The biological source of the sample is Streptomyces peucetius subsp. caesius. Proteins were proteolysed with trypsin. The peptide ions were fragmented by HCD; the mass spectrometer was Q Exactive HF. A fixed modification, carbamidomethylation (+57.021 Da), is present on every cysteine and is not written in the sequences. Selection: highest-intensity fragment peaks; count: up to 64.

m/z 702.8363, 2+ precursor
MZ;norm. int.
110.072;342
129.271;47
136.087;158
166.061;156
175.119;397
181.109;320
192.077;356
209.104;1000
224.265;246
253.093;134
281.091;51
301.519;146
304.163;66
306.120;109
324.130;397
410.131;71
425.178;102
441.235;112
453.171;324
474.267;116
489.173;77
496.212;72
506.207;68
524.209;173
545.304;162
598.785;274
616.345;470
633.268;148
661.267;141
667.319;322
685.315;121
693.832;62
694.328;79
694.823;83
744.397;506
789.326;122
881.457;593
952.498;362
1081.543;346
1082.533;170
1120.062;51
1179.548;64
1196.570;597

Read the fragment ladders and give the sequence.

Converting the precursor at m/z 702.8363 (2+) to neutral mass gives 1403.658 Da.

y series read C-terminus first; origin at water plus a proton (19.018):
y1 175.119: +156.101 = R
y2 304.163: +129.044 = E
y4 474.267: +170.104 = maybe A + V, or G + L/I; order not shown
y5 545.304: +71.037 = A
y6 616.345: +71.041 = A
y7 744.397: +128.052 = Q
y8 881.457: +137.060 = H
y9 952.498: +71.041 = A
y10 1081.543: +129.045 = E
y11 1196.570: +115.027 = D
Delta mass, final y ion to intact peptide (MH+): 208.10 = maybe A + H; order not shown

b ions, from the N-terminus, starting at a proton (1.007):
b2 209.104: +208.097 = maybe A + H; order not shown
b3 324.130: +115.026 = D
b4 453.171: +129.041 = E
b5 524.209: +71.038 = A
b6 661.267: +137.058 = H
b7 789.326: +128.059 = Q

From these steps alone: <gap 208.097>DEAHQAA<gap 170.104>ER.

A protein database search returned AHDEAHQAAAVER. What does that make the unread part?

- AH: calculated 208.096, observed 208.097
- AV: calculated 170.106, observed 170.104
Its calculated mass is 1403.654 Da, and the precursor gives 1403.658.

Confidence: 99%
Fragment annotation: 110.072 imm H; 175.119 y1; 181.109 a2; 209.104 b2; 253.093 internal HD; 304.163 y2; 306.120 b3-H2O; 324.130 b3; 425.178 a4; 441.235 y8++; 453.171 b4; 474.267 y4; 496.212 a5; 506.207 b5-H2O; 524.209 b5; 545.304 y5; 598.785 y11++; 616.345 y6; 661.267 b6; 667.319 y12++; 693.832 p-H2O++; 694.328 p-NH3++; 744.397 y7; 789.326 b7; 881.457 y8; 952.498 y9; 1081.543 y10; 1179.548 y11-NH3; 1196.570 y11